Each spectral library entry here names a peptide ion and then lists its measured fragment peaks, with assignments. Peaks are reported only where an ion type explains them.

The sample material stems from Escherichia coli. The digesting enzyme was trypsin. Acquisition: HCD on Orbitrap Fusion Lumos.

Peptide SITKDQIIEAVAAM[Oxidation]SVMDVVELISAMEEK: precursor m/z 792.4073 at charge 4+
173.1286 : 8 (a2)
201.1239 : 6 (b2)
229.1189 : 7 (int(VE))
243.1342 : 5 (int(IE))
276.1559 : 9 (y2)
387.1890 : 5 (y3-H2O)
405.1993 : 17 (y3)
514.7862 : 22 (b9++)
536.2396 : 24 (y4)
541.3004 : 5 (b10-H2O++)
550.3050 : 37 (b10++)
599.8394 : 32 (b11++)
607.2770 : 44 (y5)
635.3575 : 25 (b12++)
670.8766 : 19 (b13++)
694.3094 : 100 (y6)
744.3947 : 12 (b14++)
786.4383 : 19 (b7)
807.3939 : 74 (y7)
828.4448 : 8 (b16-H2O++)
899.5223 : 15 (b8)
920.4785 : 32 (y8)
949.4562 : 10 (y17++)
960.4785 : 29 (b18++)
1010.0132 : 25 (b19++)
1028.5651 : 12 (b9)
1031.5096 : 5 (y9-H2O)
1049.5219 : 44 (y9)
1059.5459 : 11 (b20++)
1099.6016 : 25 (b10)
1124.0682 : 30 (b21++)
1148.5892 : 27 (y10)
1180.6116 : 8 (b22++)
1198.6696 : 15 (b11)
1269.7059 : 9 (b12)
1362.6855 : 9 (y12)
1493.7216 : 5 (y13)
1494.7296 : 6 (y13 isotope)
Assignment confidence: 0.90
Not ruled out: SITKDQIIEAVAAMSVM[Oxidation]DVVELISAMEEK - 0.10